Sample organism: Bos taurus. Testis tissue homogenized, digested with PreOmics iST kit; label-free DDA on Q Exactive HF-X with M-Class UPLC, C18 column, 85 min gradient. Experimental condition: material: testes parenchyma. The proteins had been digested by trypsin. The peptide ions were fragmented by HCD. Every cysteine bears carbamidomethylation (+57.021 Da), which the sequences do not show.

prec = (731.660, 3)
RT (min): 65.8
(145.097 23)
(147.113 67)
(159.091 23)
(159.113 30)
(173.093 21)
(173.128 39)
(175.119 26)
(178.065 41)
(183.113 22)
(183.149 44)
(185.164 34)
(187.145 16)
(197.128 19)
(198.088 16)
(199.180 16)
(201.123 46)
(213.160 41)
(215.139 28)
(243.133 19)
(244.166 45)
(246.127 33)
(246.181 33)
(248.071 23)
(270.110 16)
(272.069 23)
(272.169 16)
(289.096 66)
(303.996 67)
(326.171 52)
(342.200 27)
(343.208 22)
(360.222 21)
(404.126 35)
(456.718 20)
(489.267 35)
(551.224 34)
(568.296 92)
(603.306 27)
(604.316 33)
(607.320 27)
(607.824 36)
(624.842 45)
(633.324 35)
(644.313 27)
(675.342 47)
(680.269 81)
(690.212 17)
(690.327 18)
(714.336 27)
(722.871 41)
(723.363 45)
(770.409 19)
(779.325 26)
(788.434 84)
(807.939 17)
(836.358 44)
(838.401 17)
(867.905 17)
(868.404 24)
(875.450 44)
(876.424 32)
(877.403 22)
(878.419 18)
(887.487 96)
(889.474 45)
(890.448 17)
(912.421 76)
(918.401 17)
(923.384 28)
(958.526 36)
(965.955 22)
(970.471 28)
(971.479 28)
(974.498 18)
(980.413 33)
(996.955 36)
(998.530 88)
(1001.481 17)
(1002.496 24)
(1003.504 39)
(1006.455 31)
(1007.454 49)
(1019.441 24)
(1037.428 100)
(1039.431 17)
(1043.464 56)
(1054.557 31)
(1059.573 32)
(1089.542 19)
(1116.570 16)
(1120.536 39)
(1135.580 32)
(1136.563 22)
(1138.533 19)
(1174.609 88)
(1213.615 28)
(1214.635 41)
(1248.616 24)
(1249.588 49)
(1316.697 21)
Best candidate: TAIHTAAMDMLGGSGVESQ[Deamidated]CR
Confidence in the match: 95%
PTMs: deamidation on Q19
Elemental formula: C87H145N27O33S3
Calculated mass: 2191.9660 Da
Bond coverage: 11 of 20
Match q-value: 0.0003
From protein: Hydroxysteroid dehydrogenase-like protein 2 (HSDL2, A4FUZ6)
Position in protein: 199-219
Measured neutral mass: 2191.958 Da
Identified fragments:
y1: 175.119
y4: 551.224
y5: 680.269
y6: 779.325
y7: 836.358
y8: 923.384
y9: 980.413
y10: 1037.428
b2: 173.093
b9: 912.421
b9 2+: 456.718
b10: 1043.464
b11-H2O: 1138.533
a2: 145.097